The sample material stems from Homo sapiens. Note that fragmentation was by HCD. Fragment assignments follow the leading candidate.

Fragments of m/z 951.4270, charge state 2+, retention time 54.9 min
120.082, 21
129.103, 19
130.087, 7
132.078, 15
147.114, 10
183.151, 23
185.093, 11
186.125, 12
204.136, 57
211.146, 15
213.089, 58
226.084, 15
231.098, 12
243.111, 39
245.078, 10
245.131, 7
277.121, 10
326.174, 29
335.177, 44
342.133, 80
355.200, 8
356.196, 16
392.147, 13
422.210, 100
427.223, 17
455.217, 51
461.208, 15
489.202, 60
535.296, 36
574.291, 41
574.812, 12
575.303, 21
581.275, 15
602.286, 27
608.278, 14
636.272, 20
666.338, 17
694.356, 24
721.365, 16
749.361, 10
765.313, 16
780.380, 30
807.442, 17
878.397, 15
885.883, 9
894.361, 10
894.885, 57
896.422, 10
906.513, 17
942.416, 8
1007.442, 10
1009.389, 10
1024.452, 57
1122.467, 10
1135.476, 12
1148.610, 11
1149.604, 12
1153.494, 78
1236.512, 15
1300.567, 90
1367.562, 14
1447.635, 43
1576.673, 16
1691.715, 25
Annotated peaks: 120.08 (imm F), 129.10 (y1-H2O), 130.09 (y1-NH3), 147.11 (y1), 183.15 (a2), 185.09 (internal PD-CO), 186.13 (y2-H2O), 204.14 (y2), 211.15 (b2), 213.09 (internal PD), 245.08 (internal DE), 277.12 (internal EF), 326.17 (b3), 335.18 (y3), 342.13 (internal PDE), 392.15 (internal DEF), 422.21 (y4), 427.22 (a4), 455.22 (b4), 489.20 (internal PDEF), 535.30 (y5), 574.29 (a5), 602.29 (b5), 636.27 (internal PDEFF), 666.34 (y6), 721.37 (a6), 749.36 (b6), 765.31 (internal PDEFFE), 780.38 (y7), 878.40 (b7), 885.88 (y15-H2O²⁺), 894.89 (y15²⁺), 942.42 (precursor-H2O²⁺), 1007.44 (b8), 1024.45 (y9), 1122.47 (b9), 1135.48 (y10-H2O), 1153.49 (y10), 1236.51 (b10), 1300.57 (y11), 1367.56 (b11), 1447.64 (y12), 1576.67 (y13), 1691.72 (y14)
Best candidate: LPDEFFEEDNMLSMGK
Confidence in the match: high
Mods: none; Molecular formula: C83H124N18O29S2; Theoretical neutral mass: 1900.8223 Da; Error: +9.0 ppm; Explained intensity: 81%; From protein: ATPase GET3 (GET3, O43681); Position in protein: 114-129; Protein's organism: Homo sapiens